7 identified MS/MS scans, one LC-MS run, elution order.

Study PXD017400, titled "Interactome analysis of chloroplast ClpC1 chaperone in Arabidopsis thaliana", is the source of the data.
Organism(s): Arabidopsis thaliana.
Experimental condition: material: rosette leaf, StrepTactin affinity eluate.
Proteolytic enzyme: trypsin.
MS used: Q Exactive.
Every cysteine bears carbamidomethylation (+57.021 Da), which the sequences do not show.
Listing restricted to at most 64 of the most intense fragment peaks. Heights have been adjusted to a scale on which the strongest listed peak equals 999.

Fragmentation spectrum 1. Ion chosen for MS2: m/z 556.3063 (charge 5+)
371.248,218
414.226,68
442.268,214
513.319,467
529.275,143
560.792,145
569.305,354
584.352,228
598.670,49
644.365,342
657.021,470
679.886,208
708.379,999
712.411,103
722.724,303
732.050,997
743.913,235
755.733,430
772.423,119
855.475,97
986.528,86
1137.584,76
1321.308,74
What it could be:
1) RKEDTPKPGQPGQAPRPAGPGAAAAPRV - 0.90
Modified residues: none
Calculated monoisotopic mass: 2776.4845 Da
Observed mass: 2776.495 Da
Ions assigned: 513.32 is y5+; 529.28 is b4+; 560.79 is b10-NH3++; 569.31 is b10++; 584.35 is y6+; 644.37 is y14++; 657.02 is b19+++; 679.89 is y15++; 708.38 is b21+++; 712.41 is y8+; 732.05 is b22+++; 743.91 is y16++; 755.73 is b23+++; 772.42 is y17++; 855.48 is b7+; 1137.58 is b10+

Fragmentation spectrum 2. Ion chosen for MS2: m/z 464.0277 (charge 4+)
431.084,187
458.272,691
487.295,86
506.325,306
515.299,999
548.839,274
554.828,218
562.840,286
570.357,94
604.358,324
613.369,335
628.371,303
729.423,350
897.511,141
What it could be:
1) KTKEPKVDVVTLGPSVR - 0.90
Modified residues: none
Calculated monoisotopic mass: 1852.0782 Da
Observed mass: 1852.082 Da
Ions assigned: 458.27 is y4+; 487.30 is b4+; 515.30 is y5+; 562.84 is b10++; 604.36 is b11-H2O++; 613.37 is b11++; 628.37 is y6+; 729.42 is y7+

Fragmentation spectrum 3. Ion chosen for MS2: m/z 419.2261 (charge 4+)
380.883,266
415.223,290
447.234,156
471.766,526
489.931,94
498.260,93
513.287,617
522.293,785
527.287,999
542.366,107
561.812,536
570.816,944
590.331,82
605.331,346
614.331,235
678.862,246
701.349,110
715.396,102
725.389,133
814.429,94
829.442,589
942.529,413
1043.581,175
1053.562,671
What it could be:
1) LGEFSPTINFRGHAK - 0.90
Modified residues: none
Calculated monoisotopic mass: 1672.8685 Da
Observed mass: 1672.875 Da
Ions assigned: 380.88 is y10+++; 415.22 is y7++; 471.77 is y8++; 498.26 is int. FRGH; 513.29 is y9-H2O++; 522.29 is y9++; 561.81 is y10-H2O++; 570.82 is y10++; 605.33 is y11-H2O++; 614.33 is y11++; 678.86 is y12-H2O++; 715.40 is y6+; 829.44 is y7+; 942.53 is y8+; 1043.58 is y9+

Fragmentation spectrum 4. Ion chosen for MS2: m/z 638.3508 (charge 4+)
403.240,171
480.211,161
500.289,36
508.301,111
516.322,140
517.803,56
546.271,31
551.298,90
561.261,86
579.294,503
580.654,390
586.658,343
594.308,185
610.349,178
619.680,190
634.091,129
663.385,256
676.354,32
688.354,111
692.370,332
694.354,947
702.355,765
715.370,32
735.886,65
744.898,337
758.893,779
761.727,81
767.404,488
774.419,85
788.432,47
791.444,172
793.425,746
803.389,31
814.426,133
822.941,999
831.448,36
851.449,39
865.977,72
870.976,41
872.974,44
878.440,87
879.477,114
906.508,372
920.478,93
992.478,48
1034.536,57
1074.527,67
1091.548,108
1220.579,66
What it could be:
1) RPYEKERLDSELKLVGEYGLR - 0.90
Modified residues: none
Calculated monoisotopic mass: 2549.3602 Da
Observed mass: 2549.374 Da
Ions assigned: 517.80 is y9++; 546.27 is b4+; 586.66 is b14+++; 594.31 is b9++; 619.68 is b15+++; 634.09 is prec-NH3++++; 676.35 is y6-H2O+; 694.35 is y6+; 702.36 is b11++; 758.89 is b12++; 793.43 is y7+; 814.43 is b13-NH3++; 822.94 is b13++; 865.98 is y15-NH3++; 870.98 is b14-NH3++; 879.48 is b14++; 906.51 is y8+

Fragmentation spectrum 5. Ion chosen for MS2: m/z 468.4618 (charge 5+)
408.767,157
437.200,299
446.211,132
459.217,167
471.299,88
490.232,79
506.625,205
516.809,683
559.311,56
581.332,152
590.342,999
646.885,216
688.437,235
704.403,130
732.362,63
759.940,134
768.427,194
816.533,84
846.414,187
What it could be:
1) TVTKEMLENLFSEKGKVVSAK - 0.90
Modified residues: none
Calculated monoisotopic mass: 2337.2614 Da
Observed mass: 2337.273 Da
Ions assigned: 408.77 is y8++; 490.23 is int. TKEM; 516.81 is y10++; 559.31 is b5+; 581.33 is y11-H2O++; 590.34 is y11++; 646.89 is y12++; 688.44 is y7+; 768.43 is y14++; 816.53 is y8+

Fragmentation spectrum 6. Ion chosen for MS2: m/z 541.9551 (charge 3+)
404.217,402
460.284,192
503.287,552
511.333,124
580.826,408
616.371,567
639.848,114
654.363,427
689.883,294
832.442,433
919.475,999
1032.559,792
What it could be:
1) NMAFKLSSELVDAAK - 0.99
Modified residues: none
Calculated monoisotopic mass: 1622.8338 Da
Observed mass: 1622.843 Da
Ions assigned: 404.22 is y4+; 503.29 is y5+; 580.83 is y11++; 616.37 is y6+; 654.36 is y12++; 689.88 is y13++; 832.44 is y8+; 919.48 is y9+; 1032.56 is y10+

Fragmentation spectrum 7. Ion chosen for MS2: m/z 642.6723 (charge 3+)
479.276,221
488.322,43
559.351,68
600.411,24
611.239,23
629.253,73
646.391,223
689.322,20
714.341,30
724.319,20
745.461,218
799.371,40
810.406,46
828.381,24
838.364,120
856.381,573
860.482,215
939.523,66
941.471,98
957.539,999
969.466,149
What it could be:
1) THTSSDLGGIPDVSALLSR - 0.99
Modified residues: none
Calculated monoisotopic mass: 1924.9854 Da
Observed mass: 1924.995 Da
Ions assigned: 479.28 is y9++; 488.32 is y4+; 559.35 is y5+; 611.24 is b6-H2O+; 629.25 is b6+; 646.39 is y6+; 724.32 is b7-H2O+; 745.46 is y7+; 799.37 is b8+; 838.36 is b9-H2O+; 856.38 is b9+; 860.48 is y8+; 939.52 is y9-H2O+; 941.47 is a10+; 957.54 is y9+; 969.47 is b10+